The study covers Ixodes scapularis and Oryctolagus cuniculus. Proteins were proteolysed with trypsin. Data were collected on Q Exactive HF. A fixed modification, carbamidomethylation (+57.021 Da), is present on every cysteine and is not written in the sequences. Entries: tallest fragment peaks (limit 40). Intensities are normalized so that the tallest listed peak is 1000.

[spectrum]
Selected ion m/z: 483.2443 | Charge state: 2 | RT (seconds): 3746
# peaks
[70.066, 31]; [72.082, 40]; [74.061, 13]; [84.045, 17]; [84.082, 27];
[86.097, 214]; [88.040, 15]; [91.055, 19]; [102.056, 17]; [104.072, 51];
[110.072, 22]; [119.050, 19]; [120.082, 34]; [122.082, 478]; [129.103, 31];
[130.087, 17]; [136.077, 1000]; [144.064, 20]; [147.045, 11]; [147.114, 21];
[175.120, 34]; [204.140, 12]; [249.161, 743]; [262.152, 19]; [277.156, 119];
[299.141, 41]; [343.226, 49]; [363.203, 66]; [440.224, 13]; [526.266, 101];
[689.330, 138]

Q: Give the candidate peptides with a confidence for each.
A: YLYYTSR
P(correct): 99%

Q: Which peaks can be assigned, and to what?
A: 74.061 [imm. T] | 86.097 [imm. L/I] | 136.077 [imm. Y] | 175.120 [y1] | 249.161 [a2] | 262.152 [y2] | 277.156 [b2] | 363.203 [y3] | 440.224 [b3] | 526.266 [y4] | 689.330 [y5]

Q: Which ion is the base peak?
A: m/z 136.077 is due to imm. Y, that is, the immonium ion of tyrosine.

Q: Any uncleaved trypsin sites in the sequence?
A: No missed sites.

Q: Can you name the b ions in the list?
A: b2 and b3.